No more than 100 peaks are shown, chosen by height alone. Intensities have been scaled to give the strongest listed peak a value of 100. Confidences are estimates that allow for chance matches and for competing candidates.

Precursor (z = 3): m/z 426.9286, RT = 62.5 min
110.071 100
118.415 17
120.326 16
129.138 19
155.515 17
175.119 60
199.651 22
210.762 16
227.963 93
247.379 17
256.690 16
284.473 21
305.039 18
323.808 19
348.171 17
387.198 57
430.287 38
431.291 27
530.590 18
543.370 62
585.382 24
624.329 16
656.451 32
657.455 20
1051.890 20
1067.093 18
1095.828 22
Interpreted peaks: y1 +R (175.119) | y3 +PD (387.198) | b2 +(tmt)-LS (430.287) | b3 +L (543.370) | b4 +L (656.451) | immonium H (110.071) | tag reporter (129.138) | b4 isotope (657.455)
Likeliest peptide: (tmt)-LSLLVHPDR
ID confidence: good
Mods: a TMT 6/10/11-plex tag on the N-terminus | Mass error: -1.5 ppm | Share of listed intensity explained: 47% | Cleavages seen: 5 of 8 | Species: Drosophila melanogaster | Observed mass: 1277.764 Da | Residues whose order the peaks leave open: L1-S2, V5-H6, P7-D8

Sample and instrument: This sample is of Drosophila melanogaster origin. The sample: material: embryos; time: 18-24 h after egg laying; extract: anti-HA immunoprecipitation; mixed conditions: BRWD3-HA IP and Oregon-R control IP, 3 replicates each. The peptides come from proteins digested with trypsin. Precursors were fragmented using HCD; instrument: Orbitrap Fusion.